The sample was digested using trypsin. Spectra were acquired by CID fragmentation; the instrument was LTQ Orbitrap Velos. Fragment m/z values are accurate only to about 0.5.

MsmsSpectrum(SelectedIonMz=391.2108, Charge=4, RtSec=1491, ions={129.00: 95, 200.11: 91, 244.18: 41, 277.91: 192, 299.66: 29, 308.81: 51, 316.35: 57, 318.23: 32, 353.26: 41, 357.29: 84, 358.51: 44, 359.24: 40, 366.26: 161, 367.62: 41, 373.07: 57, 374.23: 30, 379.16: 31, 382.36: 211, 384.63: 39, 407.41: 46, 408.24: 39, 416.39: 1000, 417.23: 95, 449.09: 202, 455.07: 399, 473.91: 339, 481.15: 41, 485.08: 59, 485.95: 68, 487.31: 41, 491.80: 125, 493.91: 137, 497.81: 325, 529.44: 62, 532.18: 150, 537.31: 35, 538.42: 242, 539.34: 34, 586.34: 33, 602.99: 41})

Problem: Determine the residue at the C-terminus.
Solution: K, that is, lysine.

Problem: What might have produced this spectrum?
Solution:
#1 AKTGEEDPVKVFNK (prob. 99%)

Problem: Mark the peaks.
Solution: 416.39 = y7^2+, 455.07 = y12^3+, 473.91 = y8^2+, 497.81 = y13^3+, 538.42 = y9^2+, 277.91 = y7^3+, 366.26 = b7^2+, 129.00 = y1-H2O, 200.11 = b2, 357.29 = b7-H2O^2+, 602.99 = y10^2+, 487.31 = b5